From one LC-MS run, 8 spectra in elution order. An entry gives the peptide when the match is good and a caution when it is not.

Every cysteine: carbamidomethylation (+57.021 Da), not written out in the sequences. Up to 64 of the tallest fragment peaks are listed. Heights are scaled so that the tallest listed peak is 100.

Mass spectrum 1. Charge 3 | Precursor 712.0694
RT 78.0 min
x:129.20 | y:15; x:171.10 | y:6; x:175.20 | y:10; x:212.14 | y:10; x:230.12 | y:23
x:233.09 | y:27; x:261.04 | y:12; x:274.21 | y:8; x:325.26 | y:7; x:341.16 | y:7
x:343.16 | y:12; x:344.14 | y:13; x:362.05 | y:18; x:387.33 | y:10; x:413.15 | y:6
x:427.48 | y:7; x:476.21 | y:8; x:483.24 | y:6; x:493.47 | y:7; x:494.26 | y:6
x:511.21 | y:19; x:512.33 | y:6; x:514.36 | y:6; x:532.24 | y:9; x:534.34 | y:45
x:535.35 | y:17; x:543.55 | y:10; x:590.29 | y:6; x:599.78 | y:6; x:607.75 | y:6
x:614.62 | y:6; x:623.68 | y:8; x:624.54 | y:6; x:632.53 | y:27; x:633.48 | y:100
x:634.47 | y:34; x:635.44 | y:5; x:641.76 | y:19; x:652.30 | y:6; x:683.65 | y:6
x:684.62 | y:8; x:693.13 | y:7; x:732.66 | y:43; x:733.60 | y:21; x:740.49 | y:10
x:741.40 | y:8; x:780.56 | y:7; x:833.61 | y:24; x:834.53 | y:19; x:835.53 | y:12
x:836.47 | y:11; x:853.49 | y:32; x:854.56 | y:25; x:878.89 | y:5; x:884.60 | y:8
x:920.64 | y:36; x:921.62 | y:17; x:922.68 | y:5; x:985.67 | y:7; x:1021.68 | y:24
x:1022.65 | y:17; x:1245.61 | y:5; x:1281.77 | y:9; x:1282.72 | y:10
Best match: TKLPNEGLPYTSTVVFLVR
Reliability: secure, 99%
Other candidates: -
Mass error: +1.4 ppm
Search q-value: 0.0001
Precursor neutral mass: 2133.186 Da
Fragment ions: y1 (175.20); y2 (274.21); y3 (387.33); y4 (534.34); y5 (633.48); y6 (732.66); y7 (833.61); y8 (920.64); y9 (1021.68); y9++ (511.21); y11 (1281.77); y11++ (641.76); b2 (230.12); b3 (343.16); b6 (683.65); b7 (740.49); b8 (853.49); b8++ (427.48); b9++ (476.21); b11++ (607.75); y11-H2O++ (632.53); b2-H2O (212.14); b3-H2O (325.26); b13-H2O++ (693.13); y4 13C (535.35); y5 13C (634.47); y6 13C (733.60); y8 13C (921.62); y9 13C (1022.65)

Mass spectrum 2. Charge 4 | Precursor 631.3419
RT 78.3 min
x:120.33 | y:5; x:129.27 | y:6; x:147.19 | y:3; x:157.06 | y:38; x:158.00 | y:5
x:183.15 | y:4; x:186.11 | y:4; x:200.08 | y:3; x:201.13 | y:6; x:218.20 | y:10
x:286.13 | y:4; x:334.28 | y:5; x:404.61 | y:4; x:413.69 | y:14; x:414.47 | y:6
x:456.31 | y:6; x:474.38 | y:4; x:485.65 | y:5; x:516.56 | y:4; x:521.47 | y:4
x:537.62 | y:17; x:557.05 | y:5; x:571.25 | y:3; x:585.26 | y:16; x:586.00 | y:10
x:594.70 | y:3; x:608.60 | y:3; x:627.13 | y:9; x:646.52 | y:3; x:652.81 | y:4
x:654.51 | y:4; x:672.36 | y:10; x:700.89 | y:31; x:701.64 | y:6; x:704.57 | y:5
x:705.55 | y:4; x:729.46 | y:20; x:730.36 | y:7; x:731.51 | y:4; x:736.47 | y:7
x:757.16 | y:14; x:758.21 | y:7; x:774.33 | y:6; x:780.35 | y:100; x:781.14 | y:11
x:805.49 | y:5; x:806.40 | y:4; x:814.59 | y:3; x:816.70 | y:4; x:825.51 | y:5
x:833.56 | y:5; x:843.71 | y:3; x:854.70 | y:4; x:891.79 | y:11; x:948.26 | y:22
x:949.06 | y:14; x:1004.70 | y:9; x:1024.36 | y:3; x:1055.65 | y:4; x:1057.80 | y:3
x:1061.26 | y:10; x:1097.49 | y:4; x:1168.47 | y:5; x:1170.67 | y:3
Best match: AIPMRADTGPIGGDLSHEFIILAK
Reliability: secure, 99%
Other candidates: -
Mass error: +0.9 ppm
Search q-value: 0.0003
Precursor neutral mass: 2521.338 Da
Fragment ions: y1 (147.19); y2 (218.20); y6 (704.57); y7 (833.56); y9 (1057.80); y10 (1170.67); y10++ (586.00); y12++ (672.36); y14++ (757.16); y15++ (805.49); y15+++ (537.62); y20++ (1055.65); y22+++ (780.35); y2-NH3 (201.13); a2 (157.06); precursor-H2O++++ (627.13)

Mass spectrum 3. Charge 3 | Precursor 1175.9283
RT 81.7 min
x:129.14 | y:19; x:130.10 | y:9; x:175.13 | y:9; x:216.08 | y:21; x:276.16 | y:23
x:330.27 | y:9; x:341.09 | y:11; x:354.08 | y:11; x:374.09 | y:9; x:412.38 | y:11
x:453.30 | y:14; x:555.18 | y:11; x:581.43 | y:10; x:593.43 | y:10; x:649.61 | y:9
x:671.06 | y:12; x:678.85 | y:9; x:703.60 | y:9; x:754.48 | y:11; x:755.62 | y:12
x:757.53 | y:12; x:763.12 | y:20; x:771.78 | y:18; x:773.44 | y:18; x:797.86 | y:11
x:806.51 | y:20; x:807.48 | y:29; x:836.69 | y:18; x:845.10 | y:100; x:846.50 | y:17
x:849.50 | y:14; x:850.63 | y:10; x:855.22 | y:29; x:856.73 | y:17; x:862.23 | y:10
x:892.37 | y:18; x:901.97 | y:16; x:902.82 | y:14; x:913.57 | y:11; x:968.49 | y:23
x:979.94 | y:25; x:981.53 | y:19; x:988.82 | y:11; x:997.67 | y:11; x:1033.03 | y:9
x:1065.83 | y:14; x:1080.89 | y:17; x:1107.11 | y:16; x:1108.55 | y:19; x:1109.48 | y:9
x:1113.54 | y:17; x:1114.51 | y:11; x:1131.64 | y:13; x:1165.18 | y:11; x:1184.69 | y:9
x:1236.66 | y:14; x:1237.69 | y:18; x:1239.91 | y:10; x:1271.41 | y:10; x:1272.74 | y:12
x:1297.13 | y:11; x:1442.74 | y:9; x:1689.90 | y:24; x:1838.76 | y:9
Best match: QSAAASLKPFEPAGQGALLPGANLQGASEIDEMTR
Reliability: probable, 90%
Other candidates: -
Mass error: +1.7 ppm
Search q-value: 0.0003
Precursor neutral mass: 3524.763 Da
Fragment ions: y1 (175.13); y2 (276.16); y10 (1108.55); y11 (1236.66); y16++ (845.10); b2 (216.08); b8 (757.53); b17++ (806.51); b20++ (968.49); b4-NH3 (341.09); b11-NH3 (1113.54); y32+++ or b23-NH3++ (1080.89); y10 13C (1109.48)

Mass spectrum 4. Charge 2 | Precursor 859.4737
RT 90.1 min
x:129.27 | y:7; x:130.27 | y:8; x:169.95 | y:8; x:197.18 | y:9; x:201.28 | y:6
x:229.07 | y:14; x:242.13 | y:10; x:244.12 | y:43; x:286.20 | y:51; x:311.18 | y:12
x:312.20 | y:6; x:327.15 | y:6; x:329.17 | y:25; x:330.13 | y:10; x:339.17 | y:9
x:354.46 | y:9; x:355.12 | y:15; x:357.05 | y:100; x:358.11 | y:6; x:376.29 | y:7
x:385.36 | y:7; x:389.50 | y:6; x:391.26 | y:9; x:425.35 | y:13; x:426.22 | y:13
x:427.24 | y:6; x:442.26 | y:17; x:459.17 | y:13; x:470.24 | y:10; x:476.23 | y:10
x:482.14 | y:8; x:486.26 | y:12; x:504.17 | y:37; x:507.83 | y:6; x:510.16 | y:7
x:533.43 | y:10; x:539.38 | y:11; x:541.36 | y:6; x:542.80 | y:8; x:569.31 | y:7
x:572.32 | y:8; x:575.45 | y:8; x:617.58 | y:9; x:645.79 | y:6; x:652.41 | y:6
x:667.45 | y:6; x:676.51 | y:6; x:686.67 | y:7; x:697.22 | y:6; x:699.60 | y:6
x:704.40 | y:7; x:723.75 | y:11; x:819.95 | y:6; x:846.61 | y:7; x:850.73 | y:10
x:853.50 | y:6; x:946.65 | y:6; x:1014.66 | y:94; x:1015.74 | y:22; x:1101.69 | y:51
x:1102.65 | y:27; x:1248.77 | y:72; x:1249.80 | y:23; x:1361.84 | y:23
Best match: IDGALFSPAEAIVTSVK
Reliability: secure, 99%
Other candidates: -
Mass error: +1.8 ppm
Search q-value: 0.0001
Precursor neutral mass: 1716.933 Da
Fragment ions: y5 (533.43); y8 (846.61); y10 (1014.66); y10++ (507.83); y11 (1101.69); y12 (1248.77); y13 (1361.84); b2 (229.07); b3 (286.20); b4 (357.05); b5 (470.24); b6 (617.58); b7 (704.40); y1-H2O (129.27); y7-H2O (699.60); b4-H2O (339.17); a2 (201.28); a4 (329.17); a5 (442.26); a7 (676.51); precursor-H2O++ (850.73); b4 13C (358.11); y10 13C (1015.74); y11 13C (1102.65); y12 13C (1249.80)

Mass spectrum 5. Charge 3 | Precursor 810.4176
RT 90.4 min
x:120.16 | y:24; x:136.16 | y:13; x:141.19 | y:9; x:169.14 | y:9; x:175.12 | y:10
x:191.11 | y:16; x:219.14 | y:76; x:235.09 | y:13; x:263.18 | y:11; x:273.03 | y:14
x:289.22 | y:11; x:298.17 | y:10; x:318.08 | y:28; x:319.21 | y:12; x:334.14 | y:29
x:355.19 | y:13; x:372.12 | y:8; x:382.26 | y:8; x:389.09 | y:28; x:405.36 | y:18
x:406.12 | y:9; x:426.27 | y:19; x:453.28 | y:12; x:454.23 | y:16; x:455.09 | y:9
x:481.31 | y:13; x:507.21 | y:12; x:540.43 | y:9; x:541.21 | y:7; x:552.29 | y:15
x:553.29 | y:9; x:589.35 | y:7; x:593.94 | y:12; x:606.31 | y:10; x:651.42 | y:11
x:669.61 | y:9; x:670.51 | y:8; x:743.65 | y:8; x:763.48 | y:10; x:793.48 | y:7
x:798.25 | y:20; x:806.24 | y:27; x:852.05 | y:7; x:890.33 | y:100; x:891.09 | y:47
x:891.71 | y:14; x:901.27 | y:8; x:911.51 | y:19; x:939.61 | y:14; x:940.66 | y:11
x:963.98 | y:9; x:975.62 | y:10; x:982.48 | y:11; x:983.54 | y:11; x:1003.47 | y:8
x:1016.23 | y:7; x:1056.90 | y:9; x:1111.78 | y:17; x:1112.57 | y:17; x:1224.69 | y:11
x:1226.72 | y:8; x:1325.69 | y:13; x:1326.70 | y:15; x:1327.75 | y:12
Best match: FAVYAVPAEGVTLEALEEHIDR
Reliability: secure, 99%
Other candidates: -
Mass error: +1.5 ppm
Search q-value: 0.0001
Precursor neutral mass: 2428.231 Da
Fragment ions: y1 (175.12); y4 (540.43); y6 (798.25); y7 (911.51); y8 (982.48); y10 (1224.69); y11 (1325.69); y14++ (806.24); y16++ (890.33); y16+++ (593.94); y17++ (939.61); y19++ (1056.90); b2 (219.14); b3 (318.08); b4 (481.31); b5 (552.29); b6 (651.42); a2 (191.11); a4 (453.28); immonium F (120.16); immonium Y (136.16)

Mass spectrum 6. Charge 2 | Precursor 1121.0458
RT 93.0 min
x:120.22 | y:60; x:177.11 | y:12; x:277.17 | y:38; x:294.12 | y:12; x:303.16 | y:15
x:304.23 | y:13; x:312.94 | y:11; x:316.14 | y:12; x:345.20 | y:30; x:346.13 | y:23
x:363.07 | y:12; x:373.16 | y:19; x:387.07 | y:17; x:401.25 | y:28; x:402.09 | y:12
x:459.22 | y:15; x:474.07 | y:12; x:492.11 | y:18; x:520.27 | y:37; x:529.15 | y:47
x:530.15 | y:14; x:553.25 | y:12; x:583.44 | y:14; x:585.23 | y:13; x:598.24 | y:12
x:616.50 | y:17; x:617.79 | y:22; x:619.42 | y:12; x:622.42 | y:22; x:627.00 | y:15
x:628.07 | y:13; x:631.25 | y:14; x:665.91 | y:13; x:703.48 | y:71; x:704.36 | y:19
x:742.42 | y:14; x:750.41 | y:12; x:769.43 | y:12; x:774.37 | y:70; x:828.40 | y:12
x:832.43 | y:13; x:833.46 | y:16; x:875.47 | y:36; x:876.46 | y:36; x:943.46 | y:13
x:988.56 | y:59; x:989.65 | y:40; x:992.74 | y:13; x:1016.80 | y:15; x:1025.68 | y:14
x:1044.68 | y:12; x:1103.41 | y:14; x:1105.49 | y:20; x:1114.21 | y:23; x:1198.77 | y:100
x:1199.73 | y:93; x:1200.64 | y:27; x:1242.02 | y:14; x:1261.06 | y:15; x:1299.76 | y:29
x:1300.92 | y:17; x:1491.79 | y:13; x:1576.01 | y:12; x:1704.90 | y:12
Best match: EGGFFEFQTPILTASSPEGAR
Reliability: probable, 90%
Other candidates: -
Mass error: +0.9 ppm
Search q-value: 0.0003
Precursor neutral mass: 2240.077 Da
Fragment ions: y3 (303.16); y5 (529.15); y6 (616.50); y7 (703.48); y8 (774.37); y9 (875.47); y10 (988.56); y12 (1198.77); y13 (1299.76); y6-H2O (598.24); b4-H2O (373.16); b5-H2O (520.27); b9-H2O (1025.68); a4 (363.07); immonium F (120.22); y5 13C (530.15); y7 13C (704.36); y10 13C (989.65); y12 13C (1199.73); y13 13C (1300.92)

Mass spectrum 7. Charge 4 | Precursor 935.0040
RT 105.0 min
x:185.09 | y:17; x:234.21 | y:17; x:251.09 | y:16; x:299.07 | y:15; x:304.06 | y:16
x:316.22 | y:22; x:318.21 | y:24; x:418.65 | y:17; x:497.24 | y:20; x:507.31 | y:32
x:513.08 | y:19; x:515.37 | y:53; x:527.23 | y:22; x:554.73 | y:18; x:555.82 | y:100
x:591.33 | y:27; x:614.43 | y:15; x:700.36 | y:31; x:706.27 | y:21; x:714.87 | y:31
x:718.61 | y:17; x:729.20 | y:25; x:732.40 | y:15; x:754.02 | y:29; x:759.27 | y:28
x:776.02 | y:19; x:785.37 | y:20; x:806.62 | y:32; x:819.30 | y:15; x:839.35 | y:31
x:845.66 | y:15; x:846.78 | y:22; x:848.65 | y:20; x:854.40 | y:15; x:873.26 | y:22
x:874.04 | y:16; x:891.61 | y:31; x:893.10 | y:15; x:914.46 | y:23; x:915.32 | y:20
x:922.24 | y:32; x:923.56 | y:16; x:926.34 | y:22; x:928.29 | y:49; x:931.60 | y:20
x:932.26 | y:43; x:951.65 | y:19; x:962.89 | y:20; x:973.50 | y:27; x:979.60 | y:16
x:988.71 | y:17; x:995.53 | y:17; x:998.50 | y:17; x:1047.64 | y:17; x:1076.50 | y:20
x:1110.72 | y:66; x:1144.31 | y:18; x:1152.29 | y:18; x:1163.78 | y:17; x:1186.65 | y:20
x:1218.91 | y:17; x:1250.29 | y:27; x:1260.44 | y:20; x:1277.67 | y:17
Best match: VESIATYLDLIKDPATSPNSIDVLAPNVDAVPALSK
Reliability: probable, 90%
Other candidates: -
Mass error: +1.2 ppm
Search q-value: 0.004
Precursor neutral mass: 3735.987 Da
Fragment ions: y2 (234.21); y5 (515.37); y6 (614.43); y10++ (507.31); y11 (1110.72); y11++ (555.82); y12++ (591.33); y25++ (1260.44); b3 (316.22); b11 (1218.91); y13-NH3 (1277.67); b22-H2O++ or y12-H2O (1163.78)

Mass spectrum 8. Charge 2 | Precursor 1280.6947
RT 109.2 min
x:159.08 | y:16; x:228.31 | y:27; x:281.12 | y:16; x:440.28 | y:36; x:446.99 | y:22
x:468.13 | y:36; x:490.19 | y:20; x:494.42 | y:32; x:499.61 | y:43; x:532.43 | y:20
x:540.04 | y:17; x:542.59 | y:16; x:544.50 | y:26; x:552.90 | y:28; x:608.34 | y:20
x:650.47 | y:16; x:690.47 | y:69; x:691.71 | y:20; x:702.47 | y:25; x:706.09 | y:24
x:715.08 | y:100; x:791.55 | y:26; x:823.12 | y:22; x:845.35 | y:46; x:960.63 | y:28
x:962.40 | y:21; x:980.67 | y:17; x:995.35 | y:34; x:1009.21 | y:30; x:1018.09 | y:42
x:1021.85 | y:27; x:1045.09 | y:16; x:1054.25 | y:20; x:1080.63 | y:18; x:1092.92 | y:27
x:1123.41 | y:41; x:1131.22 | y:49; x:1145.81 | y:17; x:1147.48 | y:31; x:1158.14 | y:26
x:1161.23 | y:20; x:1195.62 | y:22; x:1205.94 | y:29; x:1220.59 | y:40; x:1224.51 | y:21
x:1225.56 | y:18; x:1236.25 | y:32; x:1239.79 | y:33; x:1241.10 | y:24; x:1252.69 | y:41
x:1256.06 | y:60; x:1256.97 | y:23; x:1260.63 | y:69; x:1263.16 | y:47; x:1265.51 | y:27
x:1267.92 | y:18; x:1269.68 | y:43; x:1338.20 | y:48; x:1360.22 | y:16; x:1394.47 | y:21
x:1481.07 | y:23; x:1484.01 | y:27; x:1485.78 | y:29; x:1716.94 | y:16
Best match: APLWAGVLTTAGNLVFTGTPEGFLK
Reliability: uncertain, 60%
Other candidates: -
Precursor neutral mass: 2559.375 Da
Fragment ions: y6 (690.47); y7 (791.55); y11 (1195.62); b4 (468.13); b13 (1252.69); a4 (440.28); immonium W (159.08)

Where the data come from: Sample species: Methylorubrum extorquens PA1. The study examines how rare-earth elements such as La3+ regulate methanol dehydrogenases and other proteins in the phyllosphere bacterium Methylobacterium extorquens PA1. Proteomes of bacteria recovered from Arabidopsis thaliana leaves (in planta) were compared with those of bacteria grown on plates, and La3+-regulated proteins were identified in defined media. The enzyme used for digestion was trypsin. The fragmentation method was HCD, and the measurements were made on Orbitrap Fusion. Fragment tolerance: 0.5 m/z.